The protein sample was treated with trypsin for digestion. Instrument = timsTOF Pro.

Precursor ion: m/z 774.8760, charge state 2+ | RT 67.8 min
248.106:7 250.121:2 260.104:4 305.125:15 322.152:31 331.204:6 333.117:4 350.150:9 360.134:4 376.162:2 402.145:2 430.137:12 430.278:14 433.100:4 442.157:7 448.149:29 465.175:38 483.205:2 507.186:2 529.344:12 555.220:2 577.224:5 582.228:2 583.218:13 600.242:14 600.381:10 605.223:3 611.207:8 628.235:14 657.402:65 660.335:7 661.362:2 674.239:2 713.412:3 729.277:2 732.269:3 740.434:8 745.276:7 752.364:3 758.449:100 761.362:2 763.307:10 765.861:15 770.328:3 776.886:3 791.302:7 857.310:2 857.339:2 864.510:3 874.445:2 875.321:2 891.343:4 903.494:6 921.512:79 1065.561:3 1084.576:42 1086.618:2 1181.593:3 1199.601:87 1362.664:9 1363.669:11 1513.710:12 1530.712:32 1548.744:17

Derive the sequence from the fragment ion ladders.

Precursor m/z 774.8760, charge 2+, neutral mass 1547.737 Da.

Reading from the C-terminal end, the y series starts at water plus a proton (19.018):
y(n) 331.204: +312.186 = a gap consistent with R + R
y(n) 430.278: +99.074 = V
y(n) 529.344: +99.066 = V
y(n) 600.381: +71.037 = A
y(n) 657.402: +57.021 = G
y(n) 758.449: +101.047 = T
y(n) 921.512: +163.063 = Y
y(n) 1084.576: +163.064 = Y
y(n) 1199.601: +115.025 = D
y(n) 1362.664: +163.063 = Y
MH+ - last y ion: 186.08 = W

Reading from the N-terminal end, the b series starts at a proton (1.007):
b2 350.150: +349.143 = possibly W + Y
b3 465.175: +115.025 = D
b4 628.235: +163.060 = Y
b5 791.302: +163.067 = Y

These steps get as far as WYDYYTGAVV<gap 312.186>, leaving the gaps open.

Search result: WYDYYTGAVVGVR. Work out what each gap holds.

312.186 Da is GVR, whose residues add up to 312.191.
Total: 1547.741 Da calculated, 1547.737 Da from the precursor.

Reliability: 99%
Fragment matches:
y8	758.45
y11	1199.60
y9	921.51
y7	657.40
y10	1084.58
b3	465.18
a2	322.15
precursor	1548.74
a4	600.24
b4	628.24
y4	430.28
y5	529.34
y12 iso1	1363.67
y6	600.38
a5	763.31
b2	350.15
y12	1362.66
y8-18	740.43
internal-YDY	442.16
b5	791.30
y9-18	903.49
y3	331.20
y11-18	1181.59
internal-YDYY	605.22